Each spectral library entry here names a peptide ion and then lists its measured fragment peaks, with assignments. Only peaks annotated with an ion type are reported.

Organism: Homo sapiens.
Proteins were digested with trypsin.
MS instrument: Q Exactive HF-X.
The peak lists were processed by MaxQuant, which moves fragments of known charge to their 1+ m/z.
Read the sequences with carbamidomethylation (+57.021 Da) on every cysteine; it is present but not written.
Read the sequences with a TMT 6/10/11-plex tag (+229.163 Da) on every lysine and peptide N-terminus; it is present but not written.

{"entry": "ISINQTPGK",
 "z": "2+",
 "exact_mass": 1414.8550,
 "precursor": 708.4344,
 "ms2": {"230.170": [963, "cleaved tag"], "243.109": [49, "internal NQ"], "315.259": [270, "a1"], "343.254": [376, "b1"], "376.275": [210, "y1"], "430.286": [364, "b2"], "433.297": [57, "y2"], "515.375": [83, "a3"], "530.350": [999, "y3"], "543.370": [130, "b3"], "631.398": [217, "y4"], "657.413": [183, "b4"], "699.430": [55, "precursor-H2O++"], "757.477": [74, "a5"], "759.458": [73, "y5"], "785.472": [255, "b5"], "858.523": [84, "a6"], "873.499": [147, "y6"], "886.519": [220, "b6"], "1073.616": [203, "y8"]}}
Probability correct: 0.99